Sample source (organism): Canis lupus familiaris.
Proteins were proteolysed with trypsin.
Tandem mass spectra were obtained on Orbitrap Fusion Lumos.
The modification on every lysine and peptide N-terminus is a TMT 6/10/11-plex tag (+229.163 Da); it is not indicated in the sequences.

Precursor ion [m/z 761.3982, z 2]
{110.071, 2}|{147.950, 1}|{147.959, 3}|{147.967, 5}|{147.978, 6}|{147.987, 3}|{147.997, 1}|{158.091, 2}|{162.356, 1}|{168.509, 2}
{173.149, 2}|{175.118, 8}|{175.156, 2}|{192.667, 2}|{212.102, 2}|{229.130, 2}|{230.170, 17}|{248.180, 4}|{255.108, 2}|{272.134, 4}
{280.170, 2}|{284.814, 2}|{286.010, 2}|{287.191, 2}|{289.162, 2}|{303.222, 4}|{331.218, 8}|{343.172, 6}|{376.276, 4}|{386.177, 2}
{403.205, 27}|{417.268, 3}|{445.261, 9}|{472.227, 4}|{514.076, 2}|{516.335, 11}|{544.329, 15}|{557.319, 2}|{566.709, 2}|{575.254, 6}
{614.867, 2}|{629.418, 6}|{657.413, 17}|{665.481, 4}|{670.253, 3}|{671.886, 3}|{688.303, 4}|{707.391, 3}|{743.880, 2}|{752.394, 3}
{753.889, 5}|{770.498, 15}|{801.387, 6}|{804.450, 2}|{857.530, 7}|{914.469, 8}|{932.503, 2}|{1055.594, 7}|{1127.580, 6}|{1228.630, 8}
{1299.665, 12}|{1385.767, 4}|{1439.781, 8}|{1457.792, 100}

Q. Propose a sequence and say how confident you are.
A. TNVILSM[+15.9949]DNNR (firm)

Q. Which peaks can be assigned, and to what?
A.
y1-17 158.091
y1 175.118
tag ion 230.170
y2-17 272.134
y2 289.162
a1 303.222
b1 331.218
y3-17 386.177
y3 403.205
a2 417.268
b2 445.261
a3 516.335
b3 544.329
a4 629.418
b4 657.413
y6-64 688.303
prec-18^2 752.394
b5 770.498
y7-64 801.387
b6 857.530
y8-64 914.469
b8-64 1055.594
y10-64 1127.580